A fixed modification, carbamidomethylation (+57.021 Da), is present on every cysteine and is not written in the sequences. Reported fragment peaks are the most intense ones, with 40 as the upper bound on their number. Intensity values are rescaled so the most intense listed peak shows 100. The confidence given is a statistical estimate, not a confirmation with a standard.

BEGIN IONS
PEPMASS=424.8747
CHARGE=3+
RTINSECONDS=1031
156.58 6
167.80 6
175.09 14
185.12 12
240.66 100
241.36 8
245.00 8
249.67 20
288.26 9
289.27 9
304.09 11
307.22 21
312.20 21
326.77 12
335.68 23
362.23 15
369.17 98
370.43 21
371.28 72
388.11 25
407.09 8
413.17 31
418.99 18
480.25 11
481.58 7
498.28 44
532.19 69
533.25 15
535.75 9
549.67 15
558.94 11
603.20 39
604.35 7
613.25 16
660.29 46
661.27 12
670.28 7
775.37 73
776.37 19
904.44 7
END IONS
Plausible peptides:
1) FRLDAGDEGHR: secure, 99%
PTMs: none
Chemical formula: C53H81N19O18
Calculated monoisotopic mass: 1271.6007 Da
Mass error: +1.2 ppm
Matched intensity: 77%
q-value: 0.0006
Taxon: Trichococcus patagoniensis
Neutral mass: 1271.602 Da
Explained peaks: 156.58 [y2++]; 175.09 [y1]; 185.12 [y3++]; 249.67 [y4++]; 304.09 [b2]; 307.22 [y5++]; 312.20 [y2]; 326.77 [y6-H2O++]; 335.68 [y6++]; 362.23 [y7-H2O++]; 369.17 [y3]; 371.28 [y7++]; 388.11 [b7++]; 418.99 [parent-H2O+++]; 480.25 [y4-H2O]; 481.58 [b9++]; 498.28 [y4]; 532.19 [b4]; 533.25 [b4 M+1]; 549.67 [b10++]; 603.20 [b5]; 604.35 [b5 M+1]; 613.25 [y5]; 660.29 [b6]; 661.27 [b6 M+1]; 670.28 [y6]; 775.37 [b7]; 776.37 [b7 M+1]; 904.44 [b8]

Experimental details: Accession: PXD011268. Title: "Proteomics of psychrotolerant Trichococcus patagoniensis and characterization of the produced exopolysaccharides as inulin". The analysed material came from Trichococcus patagoniensis. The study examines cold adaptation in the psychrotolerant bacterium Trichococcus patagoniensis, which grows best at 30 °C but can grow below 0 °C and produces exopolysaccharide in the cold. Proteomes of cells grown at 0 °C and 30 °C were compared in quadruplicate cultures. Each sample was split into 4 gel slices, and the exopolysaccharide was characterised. Experimental condition: strain: DSM 18806T; material: cells; treatment: growth at 30 °C; extract: French press lysate, in-gel tryptic digest; fraction: gel slice a. Protease for the digest: trypsin. The fragmentation method was CID, and the measurements were made on LTQ Orbitrap. Fragment m/z values are accurate only to about 0.5.